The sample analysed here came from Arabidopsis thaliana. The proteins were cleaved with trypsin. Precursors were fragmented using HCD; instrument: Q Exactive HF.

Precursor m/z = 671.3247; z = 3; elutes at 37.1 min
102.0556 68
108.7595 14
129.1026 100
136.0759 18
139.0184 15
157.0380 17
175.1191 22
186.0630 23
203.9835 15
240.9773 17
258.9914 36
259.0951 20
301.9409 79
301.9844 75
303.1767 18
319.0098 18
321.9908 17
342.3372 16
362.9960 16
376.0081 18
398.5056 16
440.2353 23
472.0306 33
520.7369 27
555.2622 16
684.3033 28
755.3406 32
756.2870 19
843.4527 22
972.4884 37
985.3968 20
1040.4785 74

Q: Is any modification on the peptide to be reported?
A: The answer is no.

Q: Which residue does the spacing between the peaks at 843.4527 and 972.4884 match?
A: The residue mass of glutamate (E) is 129.0426, which matches the gap of 129.0357.

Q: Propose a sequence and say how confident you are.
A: KIETIEEEPSTAEDHQR
Chance of being right: 99%

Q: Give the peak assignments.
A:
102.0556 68 imm. E
108.7595 14 ?
129.1026 100 ?
136.0759 18 ?
139.0184 15 ?
157.0380 17 ?
175.1191 22 y1
186.0630 23 ?
203.9835 15 ?
240.9773 17 ?
258.9914 36 ?
259.0951 20 ?
301.9409 79 ?
301.9844 75 ?
303.1767 18 y2
319.0098 18 ?
321.9908 17 ?
342.3372 16 ?
362.9960 16 ?
376.0081 18 ?
398.5056 16 ?
440.2353 23 y3
472.0306 33 ?
520.7369 27 y9++
555.2622 16 y4
684.3033 28 y5
755.3406 32 y6
756.2870 19 ?
843.4527 22 b7
972.4884 37 b8
985.3968 20 ?
1040.4785 74 y9

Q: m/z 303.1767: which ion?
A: m/z 303.1767 = y2; the last 2 residues (QR), charge 1+.

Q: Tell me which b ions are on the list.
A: b7 and b8.

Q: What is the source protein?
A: Clathrin coat assembly protein AP180 (AP180, Q9ZVN6), residues 487 to 503 (shared; other genes: 2).